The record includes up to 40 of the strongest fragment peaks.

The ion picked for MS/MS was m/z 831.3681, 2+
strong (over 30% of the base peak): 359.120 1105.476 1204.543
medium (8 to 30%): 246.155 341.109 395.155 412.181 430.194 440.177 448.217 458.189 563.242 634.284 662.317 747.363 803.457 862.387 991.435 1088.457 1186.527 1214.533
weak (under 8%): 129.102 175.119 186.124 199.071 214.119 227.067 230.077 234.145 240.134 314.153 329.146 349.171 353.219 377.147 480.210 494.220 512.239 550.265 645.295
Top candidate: EDNVVNEDLADSDAR, secure, 99%
Mods: none
Chemical formula: C65H104N20O31
Theoretical neutral mass: 1660.7176 Da
Error: +2.4 ppm
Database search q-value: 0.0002
Protein: Annexin (EOD39_7575, A0A444U6F4)
Position in protein: 181-195
Peak annotations:
175.119: y1
246.155: y2
448.217: y4
563.242: y5
634.284: y6
747.363: y7
862.387: y8
991.435: y9
1105.476: y10
1204.543: y11
359.120: b3
458.189: b4
1214.533: b11
1088.457: y10-NH3
1186.527: y11-H2O
227.067: b2-H2O
341.109: b3-H2O
440.177: b4-H2O
430.194: a4
186.124: NV-CO internal
214.119: NV internal
230.077: DN internal
329.146: DNV internal

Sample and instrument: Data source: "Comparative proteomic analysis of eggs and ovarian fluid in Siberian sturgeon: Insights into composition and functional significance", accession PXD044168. The analysed material came from Acipenser baerii. Protease: trypsin. Analysis was carried out on Orbitrap Exploris 480.